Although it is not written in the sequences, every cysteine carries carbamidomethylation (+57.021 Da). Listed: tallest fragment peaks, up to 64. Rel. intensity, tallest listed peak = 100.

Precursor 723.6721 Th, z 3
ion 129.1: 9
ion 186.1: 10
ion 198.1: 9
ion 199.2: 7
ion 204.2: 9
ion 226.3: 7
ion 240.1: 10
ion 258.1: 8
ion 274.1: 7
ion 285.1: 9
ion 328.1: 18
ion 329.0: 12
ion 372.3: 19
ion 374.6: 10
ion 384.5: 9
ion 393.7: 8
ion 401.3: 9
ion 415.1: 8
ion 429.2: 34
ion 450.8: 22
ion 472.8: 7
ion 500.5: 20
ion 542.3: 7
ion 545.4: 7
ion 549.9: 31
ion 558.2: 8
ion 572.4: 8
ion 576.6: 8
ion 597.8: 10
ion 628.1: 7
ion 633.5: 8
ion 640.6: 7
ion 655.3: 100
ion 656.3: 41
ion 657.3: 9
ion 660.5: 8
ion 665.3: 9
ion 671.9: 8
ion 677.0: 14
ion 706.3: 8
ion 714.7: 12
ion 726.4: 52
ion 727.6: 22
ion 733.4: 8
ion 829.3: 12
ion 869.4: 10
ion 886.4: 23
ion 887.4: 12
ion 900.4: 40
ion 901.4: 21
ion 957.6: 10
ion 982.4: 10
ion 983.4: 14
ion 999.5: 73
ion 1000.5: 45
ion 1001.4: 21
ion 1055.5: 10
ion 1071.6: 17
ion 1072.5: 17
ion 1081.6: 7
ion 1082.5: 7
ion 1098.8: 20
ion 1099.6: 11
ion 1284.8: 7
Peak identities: -
Candidate sequences: unidentified

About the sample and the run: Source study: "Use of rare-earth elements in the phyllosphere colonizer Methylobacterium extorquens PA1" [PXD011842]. Sample organism: Methylorubrum extorquens PA1. Experimental condition: strain: PA1; material: bacterial cells. For digestion, trypsin was used. Acquisition details: instrument Orbitrap Fusion, fragmentation HCD. Fragment tolerance: 0.5 m/z.